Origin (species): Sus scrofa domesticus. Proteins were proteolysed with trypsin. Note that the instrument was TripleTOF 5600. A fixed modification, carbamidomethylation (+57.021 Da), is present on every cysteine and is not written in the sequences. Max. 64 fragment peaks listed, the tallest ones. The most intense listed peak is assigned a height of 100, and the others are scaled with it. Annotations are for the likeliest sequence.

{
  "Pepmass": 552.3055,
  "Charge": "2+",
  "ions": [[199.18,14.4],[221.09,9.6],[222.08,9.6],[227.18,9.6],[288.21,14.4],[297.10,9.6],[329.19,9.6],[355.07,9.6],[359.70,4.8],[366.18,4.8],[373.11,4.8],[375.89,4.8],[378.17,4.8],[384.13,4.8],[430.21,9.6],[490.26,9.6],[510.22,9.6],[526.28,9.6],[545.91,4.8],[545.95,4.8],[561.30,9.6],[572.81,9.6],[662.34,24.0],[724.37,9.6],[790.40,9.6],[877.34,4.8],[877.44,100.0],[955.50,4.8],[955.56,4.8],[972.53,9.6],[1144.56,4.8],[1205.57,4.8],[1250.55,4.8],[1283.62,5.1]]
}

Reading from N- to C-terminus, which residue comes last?
R (arginine).

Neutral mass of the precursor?
Multiplying (m/z − 1.00728) by 2 gives a neutral mass of 1102.596 Da.

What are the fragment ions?
877.44 [y8+]; 662.34 [y6+]; 199.18 [a2+]; 288.21 [y2+]; 227.18 [b2+]; 430.21 [y8-H2O++]; 490.26 [y4+]; 526.28 [b5-NH3+]; 561.30 [y5+]; 790.40 [y7+]; 972.53 [y9-H2O+]

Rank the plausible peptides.
ILSQTASDLR
Assignment confidence: 0.99

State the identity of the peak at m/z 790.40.
m/z 790.40 = y7+; the last 7 residues (QTASDLR), charge 1+.

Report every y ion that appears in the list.
y2, y4, y5, y6, y7 and y8.